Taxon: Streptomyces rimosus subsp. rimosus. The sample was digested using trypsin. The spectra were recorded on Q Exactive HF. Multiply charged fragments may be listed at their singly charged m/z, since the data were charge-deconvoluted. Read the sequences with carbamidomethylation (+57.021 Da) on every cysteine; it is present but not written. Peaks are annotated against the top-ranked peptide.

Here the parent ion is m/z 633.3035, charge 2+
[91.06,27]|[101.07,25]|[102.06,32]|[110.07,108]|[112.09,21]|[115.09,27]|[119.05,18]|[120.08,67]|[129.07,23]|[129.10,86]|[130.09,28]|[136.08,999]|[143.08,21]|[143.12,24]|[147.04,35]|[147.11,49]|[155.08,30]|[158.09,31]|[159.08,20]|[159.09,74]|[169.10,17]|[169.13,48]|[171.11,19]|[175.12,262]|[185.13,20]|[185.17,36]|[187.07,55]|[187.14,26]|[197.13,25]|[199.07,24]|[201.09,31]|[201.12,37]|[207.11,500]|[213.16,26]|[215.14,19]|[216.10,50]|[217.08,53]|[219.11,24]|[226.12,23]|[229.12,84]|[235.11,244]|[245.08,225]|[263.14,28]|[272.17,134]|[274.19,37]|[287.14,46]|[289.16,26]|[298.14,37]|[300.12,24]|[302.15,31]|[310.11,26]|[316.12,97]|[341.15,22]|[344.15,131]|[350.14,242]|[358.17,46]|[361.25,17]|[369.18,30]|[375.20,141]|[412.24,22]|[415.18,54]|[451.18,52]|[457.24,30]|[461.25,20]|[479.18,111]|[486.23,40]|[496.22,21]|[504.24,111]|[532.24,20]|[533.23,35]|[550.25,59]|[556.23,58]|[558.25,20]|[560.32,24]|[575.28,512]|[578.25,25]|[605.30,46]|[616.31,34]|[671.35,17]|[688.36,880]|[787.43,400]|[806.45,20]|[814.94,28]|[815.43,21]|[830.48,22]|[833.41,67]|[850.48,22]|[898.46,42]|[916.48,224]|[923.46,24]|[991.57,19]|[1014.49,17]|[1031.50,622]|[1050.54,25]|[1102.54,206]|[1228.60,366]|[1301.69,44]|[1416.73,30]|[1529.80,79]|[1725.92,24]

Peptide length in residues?
It contains 11 residues.

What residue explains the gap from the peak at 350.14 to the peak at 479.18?
Taking the difference yields 129.04, in agreement with glutamate (E), residue mass 129.04.

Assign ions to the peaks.
175.12  y1
375.20  y3
504.24  y4
575.28  y5
688.36  y6
787.43  y7
916.48  y8
1031.50  y9
1102.54  y10
235.11  b2
350.14  b3
479.18  b4
578.25  b5
158.09  y1-NH3
287.14  y2-NH3
358.17  y3-NH3
486.23  y4-H2O
558.25  y5-NH3
898.46  y8-H2O
207.11  a2
451.18  a4
550.25  a5
159.08  int. AD-CO
185.13  int. IA
185.17  int. VI-CO
187.07  int. AD
201.09  int. AE
201.12  int. EV-CO
213.16  int. VI
217.08  int. DE-CO
229.12  int. EV
245.08  int. DE
316.12  int. ADE
344.15  int. DEV
415.18  int. ADEV
102.06  imm(E)
112.09  imm(R-NH3)
136.08  imm(Y)

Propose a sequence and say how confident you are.
YADEVIAEAER - 99%